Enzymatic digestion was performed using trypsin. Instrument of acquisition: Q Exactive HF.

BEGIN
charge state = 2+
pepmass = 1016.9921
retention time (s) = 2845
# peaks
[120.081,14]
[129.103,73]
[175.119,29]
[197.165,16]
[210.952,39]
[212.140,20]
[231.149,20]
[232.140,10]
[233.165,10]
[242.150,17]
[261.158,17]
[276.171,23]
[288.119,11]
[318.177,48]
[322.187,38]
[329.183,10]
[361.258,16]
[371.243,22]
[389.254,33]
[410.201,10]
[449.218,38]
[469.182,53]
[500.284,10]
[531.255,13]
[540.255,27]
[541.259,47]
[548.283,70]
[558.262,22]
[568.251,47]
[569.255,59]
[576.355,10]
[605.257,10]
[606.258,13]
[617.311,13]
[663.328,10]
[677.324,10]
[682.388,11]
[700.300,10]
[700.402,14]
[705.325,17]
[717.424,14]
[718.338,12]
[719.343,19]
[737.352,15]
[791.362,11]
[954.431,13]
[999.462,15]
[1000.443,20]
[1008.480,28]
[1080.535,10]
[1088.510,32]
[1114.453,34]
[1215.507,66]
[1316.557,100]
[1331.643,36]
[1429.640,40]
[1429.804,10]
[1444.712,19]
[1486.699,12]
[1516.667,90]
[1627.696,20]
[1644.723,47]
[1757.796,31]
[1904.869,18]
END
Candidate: KFIQSLTTC[Carbamidomethyl]YNEPEFR [very strong]
Modifications: carbamidomethylation on C9
Neutral mass: 2031.970 Da
Residues the ladder does not order: P13-E14
What each peak is:
y1+	175.119
y2+	322.187
y4+	548.283
y5+	677.324
y6+	791.362
y7+	954.431
y8+	1114.453
y9+	1215.507
y10+	1316.557
y11+	1429.640
y12+	1516.667
y13+	1644.723
y14+	1757.796
y15+	1904.869
b2+	276.171
b3+	389.254
b6+	717.424
y4-NH3+	531.255
y13-NH3+	1627.696
b3-H2O+	371.243
b4-NH3+	500.284
b6-NH3+	700.402
a3+	361.258
precursor-NH3++	1008.480
int FI-CO	233.165
int IQ	242.150
int FI	261.158
int IQS	329.183
immonium F	120.081